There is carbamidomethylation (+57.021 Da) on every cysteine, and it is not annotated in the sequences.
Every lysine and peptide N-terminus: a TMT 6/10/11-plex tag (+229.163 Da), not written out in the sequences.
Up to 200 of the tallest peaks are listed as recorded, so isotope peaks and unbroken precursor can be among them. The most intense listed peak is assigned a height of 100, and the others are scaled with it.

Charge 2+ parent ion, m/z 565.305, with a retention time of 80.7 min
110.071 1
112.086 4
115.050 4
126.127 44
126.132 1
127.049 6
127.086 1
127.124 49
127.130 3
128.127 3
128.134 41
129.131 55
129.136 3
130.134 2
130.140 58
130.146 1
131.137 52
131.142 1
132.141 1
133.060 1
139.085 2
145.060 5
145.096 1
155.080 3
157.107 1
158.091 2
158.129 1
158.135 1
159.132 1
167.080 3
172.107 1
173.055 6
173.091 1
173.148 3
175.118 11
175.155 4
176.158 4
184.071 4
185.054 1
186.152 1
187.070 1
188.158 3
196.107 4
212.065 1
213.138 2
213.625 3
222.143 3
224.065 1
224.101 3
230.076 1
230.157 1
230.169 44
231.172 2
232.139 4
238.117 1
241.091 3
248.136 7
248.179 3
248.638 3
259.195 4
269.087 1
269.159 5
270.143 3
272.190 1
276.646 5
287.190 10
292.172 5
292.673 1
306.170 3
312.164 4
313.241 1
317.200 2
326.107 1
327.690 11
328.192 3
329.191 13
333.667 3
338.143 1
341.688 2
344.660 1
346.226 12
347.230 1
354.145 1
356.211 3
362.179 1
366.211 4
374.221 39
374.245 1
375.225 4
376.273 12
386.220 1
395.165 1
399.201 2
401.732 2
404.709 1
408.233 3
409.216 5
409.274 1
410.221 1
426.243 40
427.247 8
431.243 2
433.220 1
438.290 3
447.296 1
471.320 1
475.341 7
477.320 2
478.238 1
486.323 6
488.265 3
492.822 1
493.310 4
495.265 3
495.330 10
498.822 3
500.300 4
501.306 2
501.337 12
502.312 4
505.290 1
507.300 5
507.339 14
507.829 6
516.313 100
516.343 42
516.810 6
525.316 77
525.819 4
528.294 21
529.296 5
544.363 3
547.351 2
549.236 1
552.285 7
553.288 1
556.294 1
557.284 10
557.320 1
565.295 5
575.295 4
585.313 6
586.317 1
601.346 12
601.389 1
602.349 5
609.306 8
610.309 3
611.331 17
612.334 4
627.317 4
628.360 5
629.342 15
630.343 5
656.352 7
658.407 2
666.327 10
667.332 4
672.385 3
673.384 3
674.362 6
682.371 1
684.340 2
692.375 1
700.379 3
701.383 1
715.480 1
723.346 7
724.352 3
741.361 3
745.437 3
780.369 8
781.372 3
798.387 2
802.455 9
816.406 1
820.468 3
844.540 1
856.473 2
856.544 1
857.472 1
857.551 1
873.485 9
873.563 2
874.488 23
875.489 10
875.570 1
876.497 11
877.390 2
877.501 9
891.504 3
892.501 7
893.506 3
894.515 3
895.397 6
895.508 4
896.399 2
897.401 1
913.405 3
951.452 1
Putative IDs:
1) GSGGS[+79.9663]VK (99%)
Modified residues: phosphorylation on S5 | Formula: C39[13C]8H83N10[15N]2O17P | Calculated mass: 1128.5946 Da | Share of listed intensity explained: 43% | Bond coverage: 6 of 6 | Neutral mass: 1128.595 Da
Peak annotations: 126.127 [reporter] | 126.132 [reporter] | 127.124 [reporter] | 127.130 [reporter] | 128.127 [reporter] | 128.134 [reporter] | 129.131 [reporter] | 129.136 [reporter] | 130.134 [reporter] | 130.140 [reporter] | 130.146 [reporter] | 131.137 [reporter] | 131.142 [reporter] | 132.141 [reporter isotope] | 230.169 [tag ion] | 231.172 [tag ion isotope] | 259.195 [a1] | 287.190 [b1] | 346.226 [a2] | 347.230 [a2 isotope] | 356.211 [b2-18] | 374.221 [b2] | 375.225 [b2 isotope] | 376.273 [y1] | 431.243 [b3] | 475.341 [y2] | 488.265 [b4] | 516.313 [prec-98^2] | 516.810 [prec-98^2 isotope] | 544.363 [y3-98] | 556.294 [prec-18^2] | 557.284 [b5-98] | 601.389 [y4-98] | 656.352 [b6-98] | 658.407 [y5-98] | 745.437 [y6-98]

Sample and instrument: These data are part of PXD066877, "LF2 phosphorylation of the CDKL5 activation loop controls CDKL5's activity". The sample was prepared from Chlamydomonas reinhardtii. The study asks how the kinase CDKL5 (LF5) is activated by LF2 and how its loss changes cilia in Chlamydomonas. Purified flagella from wild type and lf5 mutant cells, along with CDKL5 mutant and rescued strains, were compared by TMT-labelled proteomics and phosphoproteomics. Each run holds a TMT mix of several strains. Flagella proteins separated by SDS-PAGE, in-gel trypsin digestion, TMT 6-plex labelling, high-pH reversed-phase fractionation (8 fractions) or Fe-NTA phosphopeptide enrichment; nanoLC C18 on Q Exactive Plus or Orbitrap Fusion. Peptides were produced with trypsin as the protease. Fragmentation = HCD.